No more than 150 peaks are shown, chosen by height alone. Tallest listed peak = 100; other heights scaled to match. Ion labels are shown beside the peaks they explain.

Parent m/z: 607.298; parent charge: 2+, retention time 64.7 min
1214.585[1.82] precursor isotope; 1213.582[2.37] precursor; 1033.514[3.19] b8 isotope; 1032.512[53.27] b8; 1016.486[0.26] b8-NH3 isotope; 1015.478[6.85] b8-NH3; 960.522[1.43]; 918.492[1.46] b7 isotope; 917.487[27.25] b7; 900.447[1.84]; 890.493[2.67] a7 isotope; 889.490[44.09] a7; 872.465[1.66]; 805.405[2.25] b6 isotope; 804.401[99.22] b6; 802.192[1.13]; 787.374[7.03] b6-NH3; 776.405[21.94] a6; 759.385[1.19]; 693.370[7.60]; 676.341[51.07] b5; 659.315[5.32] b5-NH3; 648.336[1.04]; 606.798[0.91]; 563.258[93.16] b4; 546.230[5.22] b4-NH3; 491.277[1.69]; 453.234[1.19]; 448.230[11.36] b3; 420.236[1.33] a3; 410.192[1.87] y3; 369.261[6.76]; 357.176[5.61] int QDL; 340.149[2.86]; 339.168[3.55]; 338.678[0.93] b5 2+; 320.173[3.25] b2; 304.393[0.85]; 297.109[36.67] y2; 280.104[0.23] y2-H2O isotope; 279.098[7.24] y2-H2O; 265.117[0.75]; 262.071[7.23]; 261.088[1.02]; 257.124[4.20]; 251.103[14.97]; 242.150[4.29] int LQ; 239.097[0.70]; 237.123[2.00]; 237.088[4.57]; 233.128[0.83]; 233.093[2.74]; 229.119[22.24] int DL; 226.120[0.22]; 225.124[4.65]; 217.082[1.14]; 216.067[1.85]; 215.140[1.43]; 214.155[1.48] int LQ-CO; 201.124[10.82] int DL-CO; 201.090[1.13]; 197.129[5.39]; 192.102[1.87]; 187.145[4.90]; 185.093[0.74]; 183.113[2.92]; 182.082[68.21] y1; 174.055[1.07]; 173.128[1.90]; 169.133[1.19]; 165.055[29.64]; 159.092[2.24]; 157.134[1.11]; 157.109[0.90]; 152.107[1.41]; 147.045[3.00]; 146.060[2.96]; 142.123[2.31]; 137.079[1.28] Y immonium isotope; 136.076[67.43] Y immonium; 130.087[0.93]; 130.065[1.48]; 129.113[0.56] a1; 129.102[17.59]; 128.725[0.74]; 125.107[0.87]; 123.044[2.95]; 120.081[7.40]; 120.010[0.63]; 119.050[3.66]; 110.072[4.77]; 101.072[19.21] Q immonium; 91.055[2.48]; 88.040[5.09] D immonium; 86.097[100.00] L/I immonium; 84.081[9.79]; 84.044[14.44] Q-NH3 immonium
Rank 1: RYQDLQLDY
Confidence: 0.99
Formula: C54H80N14O18
Calculated monoisotopic mass: 1212.5775 Da
Matched intensity: 80%
Bond coverage: 7 of 8
Organism: Homo sapiens
Observed mass: 1212.581 Da
Residues whose order the peaks leave open: R1-Y2

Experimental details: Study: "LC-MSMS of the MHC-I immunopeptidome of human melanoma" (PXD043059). Sample source (organism): Homo sapiens. Sample details: extract: MHC class I immunoprecipitated peptides. Measurement was carried out with no protease digestion. Mass spectrometer used: orbitrap.